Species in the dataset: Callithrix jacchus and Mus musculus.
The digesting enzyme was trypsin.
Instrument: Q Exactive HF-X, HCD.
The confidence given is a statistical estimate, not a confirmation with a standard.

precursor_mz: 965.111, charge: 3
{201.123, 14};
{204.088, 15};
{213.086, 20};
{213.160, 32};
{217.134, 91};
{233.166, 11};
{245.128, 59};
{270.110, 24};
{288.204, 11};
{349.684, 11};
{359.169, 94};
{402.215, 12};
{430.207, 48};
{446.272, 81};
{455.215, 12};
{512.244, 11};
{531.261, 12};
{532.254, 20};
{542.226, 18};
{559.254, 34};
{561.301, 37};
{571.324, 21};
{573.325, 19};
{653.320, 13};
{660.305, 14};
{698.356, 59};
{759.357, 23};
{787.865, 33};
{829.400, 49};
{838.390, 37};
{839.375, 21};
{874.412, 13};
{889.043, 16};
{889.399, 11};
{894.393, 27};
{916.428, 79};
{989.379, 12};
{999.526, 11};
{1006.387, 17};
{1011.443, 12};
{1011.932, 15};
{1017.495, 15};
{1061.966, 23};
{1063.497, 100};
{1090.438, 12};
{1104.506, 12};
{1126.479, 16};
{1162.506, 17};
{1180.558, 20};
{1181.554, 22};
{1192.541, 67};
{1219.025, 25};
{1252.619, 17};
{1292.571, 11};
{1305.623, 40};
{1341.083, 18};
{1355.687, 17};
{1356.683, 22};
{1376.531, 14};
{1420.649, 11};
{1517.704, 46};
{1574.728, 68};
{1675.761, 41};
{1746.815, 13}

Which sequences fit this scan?
VLPFNAETC[Carboxymethyl]NATGPDLEFSMHDGTIR, 99%

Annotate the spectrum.
288.204 is y2; 446.272 is y4; 561.301 is y5; 698.356 is y6; 349.684 is y6++; 829.400 is y7; 916.428 is y8; 1063.497 is y9; 532.254 is y9++; 1192.541 is y10; 1305.623 is y11; 653.320 is y11++; 1420.649 is y12; 1517.704 is y13; 759.357 is y13++; 1574.728 is y14; 787.865 is y14++; 1675.761 is y15; 838.390 is y15++; 1746.815 is y16; 1011.443 is y18++; 1061.966 is y19++; 1126.479 is y20++; 1219.025 is y22++; 1292.571 is y23++; 1341.083 is y24++; 894.393 is y24+++; 213.160 is b2; 571.324 is b5; 213.086 is internal PD; 217.134 is internal PF-CO; 245.128 is internal PF; 270.110 is internal GPD; 359.169 is internal PFN; 430.207 is internal PFNA; 455.215 is internal PDLE; 559.254 is internal PFNAE